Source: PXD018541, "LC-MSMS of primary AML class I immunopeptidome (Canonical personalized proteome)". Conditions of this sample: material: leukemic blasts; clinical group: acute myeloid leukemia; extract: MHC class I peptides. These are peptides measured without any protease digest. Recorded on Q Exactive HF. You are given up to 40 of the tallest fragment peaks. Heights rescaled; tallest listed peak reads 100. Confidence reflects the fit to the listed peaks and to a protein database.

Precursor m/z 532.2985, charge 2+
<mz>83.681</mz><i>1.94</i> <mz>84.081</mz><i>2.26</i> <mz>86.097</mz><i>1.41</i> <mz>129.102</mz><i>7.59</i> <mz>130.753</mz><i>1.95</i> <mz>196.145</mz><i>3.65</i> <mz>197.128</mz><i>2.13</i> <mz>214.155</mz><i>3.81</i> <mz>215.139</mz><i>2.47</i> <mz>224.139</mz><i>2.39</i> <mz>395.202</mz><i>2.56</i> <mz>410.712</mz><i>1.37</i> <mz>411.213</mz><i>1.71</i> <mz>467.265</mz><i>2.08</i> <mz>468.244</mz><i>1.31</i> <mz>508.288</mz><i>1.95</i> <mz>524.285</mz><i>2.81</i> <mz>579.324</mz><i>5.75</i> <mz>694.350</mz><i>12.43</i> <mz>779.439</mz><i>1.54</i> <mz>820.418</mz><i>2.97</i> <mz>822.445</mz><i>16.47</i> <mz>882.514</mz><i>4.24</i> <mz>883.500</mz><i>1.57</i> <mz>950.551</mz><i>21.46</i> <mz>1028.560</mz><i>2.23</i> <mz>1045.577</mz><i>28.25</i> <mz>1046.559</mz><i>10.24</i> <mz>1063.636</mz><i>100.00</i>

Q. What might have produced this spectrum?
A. QIKDAIGRY
Conf.: confident, 99%
Competing matches: none

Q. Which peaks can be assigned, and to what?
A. [(395.202, "y3"), (508.288, "y4"), (579.324, "y5"), (694.350, "y6"), (822.445, "y7"), (882.514, "b8"), (224.139, "b2-H2O"), (467.265, "b4-H2O"), (468.244, "b4-NH3"), (214.155, "a2"), (84.081, "immonium K-NH3"), (86.097, "immonium L/I")]

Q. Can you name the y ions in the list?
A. y3, y4, y5, y6 and y7.